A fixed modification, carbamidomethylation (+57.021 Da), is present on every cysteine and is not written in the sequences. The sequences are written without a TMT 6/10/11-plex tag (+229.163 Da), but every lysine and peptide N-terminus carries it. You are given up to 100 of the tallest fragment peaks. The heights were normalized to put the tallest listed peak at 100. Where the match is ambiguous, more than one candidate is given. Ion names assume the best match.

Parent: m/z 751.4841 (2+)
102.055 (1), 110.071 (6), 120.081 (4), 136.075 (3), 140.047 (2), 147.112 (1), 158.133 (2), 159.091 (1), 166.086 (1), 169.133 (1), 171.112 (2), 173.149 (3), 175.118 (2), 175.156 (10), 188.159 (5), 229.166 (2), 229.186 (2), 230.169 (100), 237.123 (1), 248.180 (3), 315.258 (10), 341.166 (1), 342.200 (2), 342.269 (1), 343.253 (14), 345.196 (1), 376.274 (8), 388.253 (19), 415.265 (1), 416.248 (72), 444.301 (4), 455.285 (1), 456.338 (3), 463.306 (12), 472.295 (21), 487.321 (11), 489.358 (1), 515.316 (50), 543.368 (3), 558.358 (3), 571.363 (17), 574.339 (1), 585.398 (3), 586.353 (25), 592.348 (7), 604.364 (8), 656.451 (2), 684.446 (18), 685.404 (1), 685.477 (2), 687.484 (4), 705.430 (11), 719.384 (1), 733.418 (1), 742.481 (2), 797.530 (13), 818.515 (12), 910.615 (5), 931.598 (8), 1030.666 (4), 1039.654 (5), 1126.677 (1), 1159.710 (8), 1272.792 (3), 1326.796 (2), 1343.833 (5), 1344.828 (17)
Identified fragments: 102.055: imm. E, 230.169: whole tag, 315.258: a1, 342.200: EVI internal, 343.253: b1, 376.274: y1, 444.301: a2, 455.285: EVII internal, 463.306: y2, 472.295: b2, 543.368: a3, 571.363: b3, 574.339: y3-H2O, 592.348: y3, 656.451: a4, 684.446: b4, 705.430: y4, 742.481: parent-H2O 2+, 797.530: b5, 818.515: y5, 910.615: b6, 931.598: y6, 1030.666: y7, 1039.654: b7, 1126.677: b8, 1159.710: y8
Possible peptides:
1. IEVIIIESK, probability 99%
PTMs: only the fixed ones; Precursor error: +0.2 ppm; Share of listed intensity explained: 50%; Backbone bonds with an ion: 8 of 8; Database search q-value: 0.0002; Protein match: Calx-beta domain-containing protein (NEMVEDRAFT_v1g239709, A7RP49); Species: Nematostella vectensis; Observed mass: 1500.954 Da; Residues whose order the peaks leave open: none

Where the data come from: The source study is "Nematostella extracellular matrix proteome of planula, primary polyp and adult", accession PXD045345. The sample was prepared from Nematostella vectensis. Sample details: material: decellularized mesoglea (extracellular matrix). Protease for the digest: trypsin. The mass spectrometer was Q Exactive.